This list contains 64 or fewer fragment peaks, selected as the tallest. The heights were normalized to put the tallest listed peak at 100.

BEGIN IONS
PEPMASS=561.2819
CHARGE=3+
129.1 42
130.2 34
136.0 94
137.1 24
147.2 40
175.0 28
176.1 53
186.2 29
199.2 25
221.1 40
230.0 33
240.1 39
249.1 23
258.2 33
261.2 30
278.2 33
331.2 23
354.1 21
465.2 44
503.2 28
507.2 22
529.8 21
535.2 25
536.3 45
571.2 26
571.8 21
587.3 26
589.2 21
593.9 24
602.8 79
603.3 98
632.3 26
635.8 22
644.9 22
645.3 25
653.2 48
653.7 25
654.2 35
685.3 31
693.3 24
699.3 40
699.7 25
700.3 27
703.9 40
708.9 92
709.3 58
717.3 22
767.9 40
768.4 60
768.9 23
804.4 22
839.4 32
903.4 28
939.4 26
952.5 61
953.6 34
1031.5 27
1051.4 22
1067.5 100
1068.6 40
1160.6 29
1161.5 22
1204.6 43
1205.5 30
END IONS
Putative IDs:
- FTQTHDLFRPYEK [high, 99%]
Elemental formula: C78H112N20O22 | Precursor error: -1.3 ppm | Share of listed intensity explained: 40% | Bonds covered: 10 of 12 | Protein match: Glycoside hydrolase family 42 N-terminal domain-containing protein (Tery_4433, Q10WF4) | Position in protein: 740-752 | Taxon: Trichodesmium erythraeum | Precursor neutral mass: 1680.824 Da
Fragment matches: 129.1 (y1-H2O), 136.0 (Imm-Y), 147.2 (y1), 221.1 (a2), 249.1 (b2), 536.3 (y4), 587.3 (a5), 593.9 (y9-H2O^2), 603.3 (y9^2), 653.2 (y10^2), 703.9 (b11^2), 717.3 (y11^2), 767.9 (y12^2), 839.4 (y6), 952.5 (y7), 953.6 (y7+i), 1067.5 (y8), 1068.6 (y8+i), 1204.6 (y9), 1205.5 (y9+i)

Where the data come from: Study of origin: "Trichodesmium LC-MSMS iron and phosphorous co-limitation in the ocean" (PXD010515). Sample: Trichodesmium erythraeum IMS101. Experimental condition: strain: IMS101. Proteins were cut into peptides with trypsin. The experiment used Orbitrap Fusion as its mass spectrometer. Expect fragment mass errors of up to 0.5 m/z.